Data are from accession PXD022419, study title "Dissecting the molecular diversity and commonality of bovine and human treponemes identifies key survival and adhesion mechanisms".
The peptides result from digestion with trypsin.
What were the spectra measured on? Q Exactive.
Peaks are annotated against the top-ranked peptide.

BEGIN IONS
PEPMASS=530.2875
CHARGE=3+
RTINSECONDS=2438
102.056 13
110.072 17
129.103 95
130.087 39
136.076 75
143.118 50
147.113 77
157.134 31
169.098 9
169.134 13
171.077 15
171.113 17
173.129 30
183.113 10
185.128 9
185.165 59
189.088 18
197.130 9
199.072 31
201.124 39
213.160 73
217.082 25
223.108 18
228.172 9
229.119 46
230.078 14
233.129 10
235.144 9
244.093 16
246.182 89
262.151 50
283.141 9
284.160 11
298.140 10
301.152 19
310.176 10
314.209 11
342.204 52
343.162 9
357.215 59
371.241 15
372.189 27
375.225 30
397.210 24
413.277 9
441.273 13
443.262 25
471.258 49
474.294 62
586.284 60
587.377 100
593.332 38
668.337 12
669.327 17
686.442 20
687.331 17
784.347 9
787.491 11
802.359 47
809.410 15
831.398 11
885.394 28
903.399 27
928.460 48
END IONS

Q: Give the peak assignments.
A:
- 147.113: y1 +K
- 246.182: y2 +V
- 375.225: y3 +E
- 474.294: y4 +V
- 587.377: y5 +L
- 686.442: y6 +V
- 787.491: y7 +T
- 301.152: b3 +KGD
- 372.189: b4 +A
- 471.258: b5 +V
- 586.284: b6 +D
- 687.331: b7 +T
- 802.359: b8 +D
- 903.399: b9 +T
- 129.103: y1-H2O
- 130.087: y1-NH3
- 228.172: y2-H2O
- 357.215: y3-H2O
- 169.098: b2-NH3
- 283.141: b3-H2O
- 669.327: b7-H2O
- 784.347: b8-H2O
- 885.394: b9-H2O
- 443.262: a5
- 143.118: int. AV-CO
- 171.113: int. AV
- 173.129: int. TV-CO
- 183.113: int. TV-H2O
- 185.165: int. VL-CO
- 189.088: int. DT-CO
- 199.072: int. DT-H2O
- 201.124: int. TV
- 213.160: int. VL
- 217.082: int. DT
- 229.119: int. VE
- 244.093: int. GDA
- 314.209: int. TVL
- 342.204: int. LVE
- 343.162: int. GDAV
- 413.277: int. TVLV
- 441.273: int. VLVE
- 102.056: E immonium

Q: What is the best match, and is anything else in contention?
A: KGDAVDTDTVLVEVK
Conf.: 0.99
Alternative assignments: -

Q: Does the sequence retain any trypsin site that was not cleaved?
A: Missed cleavage count: 1; located after K1.

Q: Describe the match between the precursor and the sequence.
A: Computed m/z 530.2858, giving +3.2 ppm error.